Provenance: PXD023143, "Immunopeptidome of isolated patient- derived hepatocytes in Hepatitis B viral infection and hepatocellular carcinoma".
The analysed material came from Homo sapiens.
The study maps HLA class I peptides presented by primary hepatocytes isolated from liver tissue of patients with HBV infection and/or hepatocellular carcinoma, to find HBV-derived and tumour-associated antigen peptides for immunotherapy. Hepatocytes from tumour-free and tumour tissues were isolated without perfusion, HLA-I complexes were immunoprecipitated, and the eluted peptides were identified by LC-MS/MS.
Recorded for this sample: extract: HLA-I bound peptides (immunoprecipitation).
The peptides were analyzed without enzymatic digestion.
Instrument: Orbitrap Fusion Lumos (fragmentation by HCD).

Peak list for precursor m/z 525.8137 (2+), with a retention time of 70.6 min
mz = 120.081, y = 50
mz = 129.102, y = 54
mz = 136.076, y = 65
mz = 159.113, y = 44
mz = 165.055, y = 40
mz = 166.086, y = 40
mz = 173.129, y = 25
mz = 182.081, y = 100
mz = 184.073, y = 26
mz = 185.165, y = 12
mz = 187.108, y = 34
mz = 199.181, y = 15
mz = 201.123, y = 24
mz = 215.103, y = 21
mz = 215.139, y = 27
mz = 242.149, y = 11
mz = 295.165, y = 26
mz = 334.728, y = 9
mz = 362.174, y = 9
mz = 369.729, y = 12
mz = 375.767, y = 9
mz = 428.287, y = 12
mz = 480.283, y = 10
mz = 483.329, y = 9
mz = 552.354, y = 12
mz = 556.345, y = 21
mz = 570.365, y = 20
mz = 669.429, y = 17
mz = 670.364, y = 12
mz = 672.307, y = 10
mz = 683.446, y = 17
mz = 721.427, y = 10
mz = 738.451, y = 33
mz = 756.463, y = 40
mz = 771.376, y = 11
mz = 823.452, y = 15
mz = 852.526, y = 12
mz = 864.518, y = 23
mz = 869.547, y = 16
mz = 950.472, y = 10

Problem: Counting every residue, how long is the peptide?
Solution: The peptide is 9 residues long.

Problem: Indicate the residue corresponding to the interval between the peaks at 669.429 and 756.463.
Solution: The spacing of 87.034 matches serine (S), whose residue mass is 87.032.

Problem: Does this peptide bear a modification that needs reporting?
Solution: No, nothing to report.

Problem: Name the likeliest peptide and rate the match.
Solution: SVKLQLSLY
Estimated confidence: 0.95
Other contenders: KVTVAGISIY 0.05
The evidence is split between these peptides.

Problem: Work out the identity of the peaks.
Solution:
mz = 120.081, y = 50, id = ?
mz = 129.102, y = 54, id = ?
mz = 136.076, y = 65, id = imm. Y
mz = 159.113, y = 44, id = a2
mz = 165.055, y = 40, id = ?
mz = 166.086, y = 40, id = ?
mz = 173.129, y = 25, id = LS-CO internal
mz = 182.081, y = 100, id = y1
mz = 184.073, y = 26, id = ?
mz = 185.165, y = 12, id = ?
mz = 187.108, y = 34, id = b2
mz = 199.181, y = 15, id = ?
mz = 201.123, y = 24, id = LS internal
mz = 215.103, y = 21, id = ?
mz = 215.139, y = 27, id = ?
mz = 242.149, y = 11, id = LQ internal
mz = 295.165, y = 26, id = y2
mz = 334.728, y = 9, id = ?
mz = 362.174, y = 9, id = ?
mz = 369.729, y = 12, id = b7-H2O++
mz = 375.767, y = 9, id = ?
mz = 428.287, y = 12, id = b4
mz = 480.283, y = 10, id = ?
mz = 483.329, y = 9, id = KLQL internal
mz = 552.354, y = 12, id = ?
mz = 556.345, y = 21, id = b5
mz = 570.365, y = 20, id = ?
mz = 669.429, y = 17, id = b6
mz = 670.364, y = 12, id = ?
mz = 672.307, y = 10, id = ?
mz = 683.446, y = 17, id = ?
mz = 721.427, y = 10, id = ?
mz = 738.451, y = 33, id = b7-H2O
mz = 756.463, y = 40, id = b7
mz = 771.376, y = 11, id = ?
mz = 823.452, y = 15, id = ?
mz = 852.526, y = 12, id = b8-NH3
mz = 864.518, y = 23, id = y7
mz = 869.547, y = 16, id = b8
mz = 950.472, y = 10, id = ?

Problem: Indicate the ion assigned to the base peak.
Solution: m/z 182.081 corresponds to y1, i.e. the last residue (Y), charge 1+.

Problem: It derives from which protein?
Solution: Scavenger receptor class B member 1 (SCARB1, Q8WTV0), residues 385 to 393.